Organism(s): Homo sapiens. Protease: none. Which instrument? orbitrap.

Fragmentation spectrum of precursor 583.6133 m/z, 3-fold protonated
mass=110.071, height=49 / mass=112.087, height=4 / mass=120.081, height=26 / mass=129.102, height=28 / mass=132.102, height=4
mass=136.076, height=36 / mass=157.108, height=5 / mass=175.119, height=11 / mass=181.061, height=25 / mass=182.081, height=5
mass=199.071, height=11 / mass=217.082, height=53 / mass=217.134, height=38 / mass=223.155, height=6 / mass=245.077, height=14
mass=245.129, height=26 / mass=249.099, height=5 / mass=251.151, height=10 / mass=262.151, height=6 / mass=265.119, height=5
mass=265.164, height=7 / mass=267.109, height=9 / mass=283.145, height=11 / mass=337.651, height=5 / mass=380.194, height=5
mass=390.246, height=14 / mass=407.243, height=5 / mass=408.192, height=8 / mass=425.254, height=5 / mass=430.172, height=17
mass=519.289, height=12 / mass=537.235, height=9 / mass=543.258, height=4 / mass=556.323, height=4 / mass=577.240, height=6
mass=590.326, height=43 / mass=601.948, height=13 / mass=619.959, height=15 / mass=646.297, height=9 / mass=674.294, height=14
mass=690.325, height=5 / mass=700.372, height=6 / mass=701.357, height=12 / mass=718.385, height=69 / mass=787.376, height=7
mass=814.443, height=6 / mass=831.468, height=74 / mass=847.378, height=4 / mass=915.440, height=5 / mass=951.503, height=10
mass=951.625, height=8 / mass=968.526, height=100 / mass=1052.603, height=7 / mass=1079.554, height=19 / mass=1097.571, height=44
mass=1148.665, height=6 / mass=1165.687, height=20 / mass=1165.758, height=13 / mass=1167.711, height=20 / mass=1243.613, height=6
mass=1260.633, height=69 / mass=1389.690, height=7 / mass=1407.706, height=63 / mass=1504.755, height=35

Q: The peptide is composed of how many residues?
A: It has 14 residues.

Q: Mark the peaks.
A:
mz,ion
175.12,y1 +R
262.15,y2 +S
390.25,y3 +K
519.29,y4 +E
590.33,y5 +A
718.39,y6 +Q
831.47,y7 +L
968.53,y8 +H
1097.57,y9 +E
1260.63,y10 +Y
1407.71,y11 +F
1504.76,y12 +P
245.08,b2 +DE
157.11,y1-H2O
700.37,y6-H2O
701.36,y6-NH3
814.44,y7-NH3
951.50,y8-NH3
1079.55,y9-H2O
1243.61,y10-NH3
1389.69,y11-H2O
217.08,a2
217.13,internal PF-CO
223.16,internal HL-CO
245.13,internal PF
249.10,internal EH-H2O
251.15,internal HL
267.11,internal EH
380.19,internal EHL
408.19,internal PFY
430.17,internal YEH
537.24,internal EPFY
543.26,internal YEHL
577.24,internal FYEH
674.29,internal PFYEH
787.38,internal PFYEHL
110.07,H immonium
112.09,R-NH3 immonium
120.08,F immonium
136.08,Y immonium

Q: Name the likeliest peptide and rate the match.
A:
* DEPFYEHLQAEKSR (very high)

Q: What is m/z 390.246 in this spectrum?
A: The ion y3 gives the peak at m/z 390.246; it corresponds to the last 3 residues (KSR), charge 1+.

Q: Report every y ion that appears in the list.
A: y1, y2, y3, y4, y5, y6, y7, y8, y9, y10, y11 and y12.

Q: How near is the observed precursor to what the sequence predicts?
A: Calculated m/z 583.6128 implies an error of +0.9 ppm.

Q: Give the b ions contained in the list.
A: b2.